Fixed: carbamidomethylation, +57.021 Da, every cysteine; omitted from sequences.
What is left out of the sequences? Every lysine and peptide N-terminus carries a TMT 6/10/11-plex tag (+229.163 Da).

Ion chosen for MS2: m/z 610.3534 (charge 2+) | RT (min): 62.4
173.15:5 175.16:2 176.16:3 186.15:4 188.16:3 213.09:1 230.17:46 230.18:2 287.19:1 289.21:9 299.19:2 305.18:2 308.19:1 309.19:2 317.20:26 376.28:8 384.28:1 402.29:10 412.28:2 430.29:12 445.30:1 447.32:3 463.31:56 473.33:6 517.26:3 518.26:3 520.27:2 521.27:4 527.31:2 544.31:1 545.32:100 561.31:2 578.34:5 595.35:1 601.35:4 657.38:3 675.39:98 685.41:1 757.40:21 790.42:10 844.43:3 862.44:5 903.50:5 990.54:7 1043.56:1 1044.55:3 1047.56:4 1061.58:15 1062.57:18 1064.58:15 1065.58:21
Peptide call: SIDPDSK (confidence 99%)
Modified residues: only the fixed ones | Calculated mass: 1218.6862 Da | Share of listed intensity explained: 75% | Cleavages seen: 6 of 6 | Protein: Electron transfer flavoprotein alpha/beta-subunit (Dhaf_2775, B8FX80) | Residues: 218-224 | Protein's organism: Desulfitobacterium hafniense | Neutral mass: 1218.692 Da
Annotation:
mz,ion
545.32,b3
675.39,y4
463.31,y2
230.17,whole tag
317.20,b1
757.40,b5
430.29,b2
790.42,y5
402.29,a2
289.21,a1
376.28,y1
578.34,y3
903.50,y6
601.35,p-H2O++
657.38,y4-H2O
844.43,b6
527.31,b3-H2O
412.28,b2-H2O
561.31,y3-NH3
445.30,y2-H2O
213.09,internal-DP

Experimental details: Organism(s): Desulfitobacterium hafniense DCB-2. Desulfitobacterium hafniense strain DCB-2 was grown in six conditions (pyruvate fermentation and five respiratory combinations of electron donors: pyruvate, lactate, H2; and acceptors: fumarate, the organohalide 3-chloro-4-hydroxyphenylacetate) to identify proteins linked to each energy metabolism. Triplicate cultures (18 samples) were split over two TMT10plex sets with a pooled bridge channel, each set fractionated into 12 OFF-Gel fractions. The sample: strain: DCB-2; material: cells; extract: OFF-Gel peptide fraction; fraction: 01. Proteins were digested with trypsin. For these measurements the instrument was Orbitrap Fusion Lumos and fragmentation was done by HCD.